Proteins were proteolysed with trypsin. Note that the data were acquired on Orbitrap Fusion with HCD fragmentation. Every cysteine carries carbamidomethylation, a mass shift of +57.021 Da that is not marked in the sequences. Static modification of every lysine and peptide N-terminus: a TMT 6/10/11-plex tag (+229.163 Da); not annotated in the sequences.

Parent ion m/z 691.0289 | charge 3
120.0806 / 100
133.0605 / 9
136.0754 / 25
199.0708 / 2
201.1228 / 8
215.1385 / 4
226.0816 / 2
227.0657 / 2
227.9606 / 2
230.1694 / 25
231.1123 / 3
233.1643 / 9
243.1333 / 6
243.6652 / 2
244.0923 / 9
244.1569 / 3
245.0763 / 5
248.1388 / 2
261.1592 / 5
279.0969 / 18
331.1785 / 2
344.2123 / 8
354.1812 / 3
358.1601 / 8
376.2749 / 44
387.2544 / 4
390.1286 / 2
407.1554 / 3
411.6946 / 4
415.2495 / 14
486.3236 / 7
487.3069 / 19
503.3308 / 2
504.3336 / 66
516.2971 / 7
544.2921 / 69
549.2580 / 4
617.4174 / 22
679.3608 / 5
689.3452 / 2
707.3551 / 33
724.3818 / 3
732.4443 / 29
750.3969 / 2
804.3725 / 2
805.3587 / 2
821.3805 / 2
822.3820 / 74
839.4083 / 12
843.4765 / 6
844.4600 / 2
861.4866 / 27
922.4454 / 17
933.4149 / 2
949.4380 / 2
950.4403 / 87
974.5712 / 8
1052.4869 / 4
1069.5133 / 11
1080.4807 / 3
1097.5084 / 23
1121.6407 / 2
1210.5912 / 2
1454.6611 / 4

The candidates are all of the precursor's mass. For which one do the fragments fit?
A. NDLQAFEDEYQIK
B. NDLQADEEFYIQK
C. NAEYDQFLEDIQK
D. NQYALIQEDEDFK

Answer: C
Matched b and y ions by option: 5 for A, 6 for B, 16 for C and 2 for D.

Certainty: 0.99
Marked peaks:
376.2749  y1
504.3336  y2
617.4174  y3
732.4443  y4
861.4866  y5
974.5712  y6
1121.6407  y7
344.2123  b1
415.2495  b2
544.2921  b3
707.3551  b4
822.3820  b5
950.4403  b6
1097.5084  b7
1210.5912  b8
1454.6611  b10
486.3236  y2-H2O
487.3069  y2-NH3
244.1569  y2-NH3²⁺
843.4765  y5-H2O
844.4600  y5-NH3
689.3452  b4-H2O
804.3725  b5-H2O
805.3587  b5-NH3
933.4149  b6-NH3
1080.4807  b7-NH3
387.2544  a2
516.2971  a3
679.3608  a4
922.4454  a6
1069.5133  a7
215.1385  LE-CO internal
227.0657  ED-H2O internal
233.1643  FL-CO internal
243.1333  LE internal
244.0923  DQ internal
245.0763  ED internal
261.1592  FL internal
279.0969  YD internal
358.1601  LED internal
407.1554  YDQ internal
120.0806  F immonium
136.0754  Y immonium
230.1694  intact tag